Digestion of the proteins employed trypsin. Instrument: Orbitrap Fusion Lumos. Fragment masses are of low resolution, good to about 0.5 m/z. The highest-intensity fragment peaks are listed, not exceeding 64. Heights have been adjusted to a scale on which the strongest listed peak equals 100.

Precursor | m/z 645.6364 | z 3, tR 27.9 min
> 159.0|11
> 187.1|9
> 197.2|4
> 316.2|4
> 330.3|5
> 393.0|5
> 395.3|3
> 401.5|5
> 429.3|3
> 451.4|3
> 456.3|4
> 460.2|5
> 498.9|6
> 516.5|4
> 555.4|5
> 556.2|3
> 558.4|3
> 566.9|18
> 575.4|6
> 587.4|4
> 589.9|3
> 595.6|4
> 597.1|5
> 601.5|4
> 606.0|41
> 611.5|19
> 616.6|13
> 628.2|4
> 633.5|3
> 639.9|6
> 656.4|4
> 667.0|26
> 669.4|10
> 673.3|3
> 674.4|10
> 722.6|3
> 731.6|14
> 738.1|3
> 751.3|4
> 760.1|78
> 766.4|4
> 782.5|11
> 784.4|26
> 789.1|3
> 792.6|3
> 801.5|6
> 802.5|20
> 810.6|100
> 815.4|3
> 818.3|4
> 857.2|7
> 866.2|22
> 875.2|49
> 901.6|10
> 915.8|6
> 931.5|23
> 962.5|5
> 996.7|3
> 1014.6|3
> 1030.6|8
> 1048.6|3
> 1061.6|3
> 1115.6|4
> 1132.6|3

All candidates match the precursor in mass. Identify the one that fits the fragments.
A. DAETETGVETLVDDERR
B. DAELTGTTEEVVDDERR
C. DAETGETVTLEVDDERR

C, sequence DAETGETVTLEVDDERR.

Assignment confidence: 0.99
Peak labels: a2 159.0 | b2 187.1 | b3 316.2 | y3 460.2 | y8++ 516.5 | y9++ 566.9 | y4 575.4 | y10++ 616.6 | y11++ 667.0 | y5-NH3 673.3 | y12++ 731.6 | y13++ 760.1 | y14++ 810.6 | y15-H2O++ 866.2 | y15++ 875.2 | y16-H2O++ or y7-NH3 901.6 | y9 1132.6